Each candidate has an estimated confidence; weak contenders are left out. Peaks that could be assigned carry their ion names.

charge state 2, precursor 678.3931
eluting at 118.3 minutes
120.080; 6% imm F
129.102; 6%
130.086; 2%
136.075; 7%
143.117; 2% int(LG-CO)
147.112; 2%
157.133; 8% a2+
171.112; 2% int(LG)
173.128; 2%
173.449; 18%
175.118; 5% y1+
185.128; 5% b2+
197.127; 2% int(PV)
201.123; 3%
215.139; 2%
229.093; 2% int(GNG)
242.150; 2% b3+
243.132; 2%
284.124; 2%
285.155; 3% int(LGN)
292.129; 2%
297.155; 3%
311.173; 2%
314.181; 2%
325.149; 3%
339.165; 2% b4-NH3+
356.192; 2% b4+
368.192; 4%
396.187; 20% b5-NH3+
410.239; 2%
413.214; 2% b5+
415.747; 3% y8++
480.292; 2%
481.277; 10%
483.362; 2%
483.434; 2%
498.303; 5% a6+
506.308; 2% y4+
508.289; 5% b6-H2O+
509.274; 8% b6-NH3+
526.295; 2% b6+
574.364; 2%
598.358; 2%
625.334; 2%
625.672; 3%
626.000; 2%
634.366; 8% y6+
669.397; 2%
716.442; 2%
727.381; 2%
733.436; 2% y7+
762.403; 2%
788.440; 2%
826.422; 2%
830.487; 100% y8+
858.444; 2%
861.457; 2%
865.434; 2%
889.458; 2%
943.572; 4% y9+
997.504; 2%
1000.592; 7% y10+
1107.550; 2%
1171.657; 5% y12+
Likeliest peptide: ALGNGLPVGAFLAR
Posterior probability: 0.99
Modified residues: none
Formula: C62H102N18O16
Calculated mass: 1354.7721 Da
Precursor error: -0.3 ppm
Share of listed intensity explained: 66%
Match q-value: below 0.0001
Protein's organism: Enterocloster citroniae
Measured neutral mass: 1354.772 Da
Order taken from the database: A1-L2, G9-A10, F11-A13

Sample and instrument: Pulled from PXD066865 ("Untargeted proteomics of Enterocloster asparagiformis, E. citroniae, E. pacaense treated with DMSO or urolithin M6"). Protease for the digest: trypsin. Source instrument: Orbitrap Fusion.